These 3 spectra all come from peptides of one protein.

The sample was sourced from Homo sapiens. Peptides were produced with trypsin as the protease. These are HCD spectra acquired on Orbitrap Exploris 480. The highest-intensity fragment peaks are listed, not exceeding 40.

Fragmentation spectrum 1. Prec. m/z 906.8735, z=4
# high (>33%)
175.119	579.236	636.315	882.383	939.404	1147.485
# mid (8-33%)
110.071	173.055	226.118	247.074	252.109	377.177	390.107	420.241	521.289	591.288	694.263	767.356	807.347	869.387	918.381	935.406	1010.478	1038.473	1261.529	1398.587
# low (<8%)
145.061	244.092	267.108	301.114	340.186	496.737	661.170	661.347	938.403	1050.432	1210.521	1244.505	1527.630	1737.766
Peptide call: [+304.2071]-DTDMDGVGDQC[+57.0215]DNC[+57.0215]PLEHNPDQLDSDSDR
Certainty: 99%
Could also be: none close
Assignments:
- 110.07: imm(H)
- 145.06: int(DG-CO)
- 173.06: int(DG)
- 175.12: y1
- 244.09: int(DQ)
- 247.07: int(DM)
- 252.11: int(HN)
- 267.11: int(EH)
- 301.11: int(GDQ)
- 340.19: int(PLE)
- 377.18: y3
- 390.11: int(C[+57.0215]DN)
- 420.24: b1
- 521.29: b2
- 579.24: y5
- 591.29: int(PLEHN)
- 636.32: b3
- 694.26: y6
- 767.36: b4
- 807.35: y7
- 869.39: y15++
- 882.38: b5
- 918.38: y8-NH3
- 935.41: y8
- 939.40: b6
- 1010.48: a7
- 1038.47: b7
- 1050.43: y9
- 1147.49: y10
- 1210.52: b9
- 1244.51: y11-NH3
- 1261.53: y11
- 1398.59: y12
- 1527.63: y13
- 1737.77: y15

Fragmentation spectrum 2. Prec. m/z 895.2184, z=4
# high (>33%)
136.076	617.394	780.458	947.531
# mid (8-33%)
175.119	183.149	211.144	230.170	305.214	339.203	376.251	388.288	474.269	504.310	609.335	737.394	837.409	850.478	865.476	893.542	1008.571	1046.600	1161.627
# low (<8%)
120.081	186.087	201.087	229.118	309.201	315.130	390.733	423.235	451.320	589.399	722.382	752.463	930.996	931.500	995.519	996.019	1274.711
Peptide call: [+304.2071]-AQLYIDC[+57.0215]EK[+304.2071]MENAELDVPIQSVFTR
Certainty: 99%
Could also be: none close
Assignments:
- 120.08: imm(F)
- 136.08: imm(Y)
- 175.12: y1
- 183.15: int(PI-CO)
- 186.09: int(NA)
- 201.09: int(AE)
- 211.14: int(PI)
- 229.12: int(ID)
- 305.21: whole tag
- 315.13: int(ENA)
- 339.20: int(PIQ)
- 376.25: b1
- 423.24: y3
- 474.27: y8++
- 504.31: b2
- 589.40: a3
- 609.34: y5
- 617.39: b3
- 722.38: int(C[+57.0215]EK[+304.2071])
- 737.39: y6
- 752.46: a4
- 780.46: b4
- 837.41: int(DC[+57.0215]EK[+304.2071])
- 850.48: y7
- 865.48: b9++
- 893.54: b5
- 931.00: b10++
- 931.50: b10++ isotope
- 947.53: y8
- 995.52: b11++
- 996.02: b11++ isotope
- 1008.57: b6
- 1046.60: y9
- 1161.63: y10
- 1274.71: y11

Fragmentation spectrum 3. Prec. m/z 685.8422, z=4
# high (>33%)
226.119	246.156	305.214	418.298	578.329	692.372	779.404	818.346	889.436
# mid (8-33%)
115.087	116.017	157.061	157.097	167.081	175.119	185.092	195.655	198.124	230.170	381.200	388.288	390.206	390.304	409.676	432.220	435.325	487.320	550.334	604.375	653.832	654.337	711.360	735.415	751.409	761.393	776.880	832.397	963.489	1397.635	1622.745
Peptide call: [+304.2071]-LC[+57.0215]NSPSPQMNGK[+304.2071]PC[+57.0215]EGEAR
Certainty: 99%
Could also be: none close
Assignments:
- 157.10: int(SP-CO)
- 167.08: int(SP-H2O)
- 175.12: y1
- 185.09: int(SP)
- 198.12: int(PQ-CO)
- 226.12: int(PQ)
- 246.16: y2
- 305.21: whole tag
- 390.30: a1
- 409.68: y7++
- 418.30: b1
- 432.22: y4
- 550.33: a2
- 578.33: b2
- 604.38: int(NGK[+304.2071])
- 654.34: y9++
- 692.37: b3
- 711.36: y10++
- 735.42: int(MNGK[+304.2071])
- 751.41: a4
- 761.39: b4-H2O
- 776.88: y11++
- 779.40: b4
- 818.35: y7
- 832.40: y12-NH3++
- 889.44: y13++
- 963.49: b6

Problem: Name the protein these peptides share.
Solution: Thrombospondin-1 (THBS1, P07996).

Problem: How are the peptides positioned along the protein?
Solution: AQLYIDCEKMENAELDVPIQSVFTR (165-189), LCNSPSPQMNGKPCEGEAR (461-479), DTDMDGVGDQCDNCPLEHNPDQLDSDSDR (823-851).

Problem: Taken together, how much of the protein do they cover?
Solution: 73 of the 1170 residues, or 6%.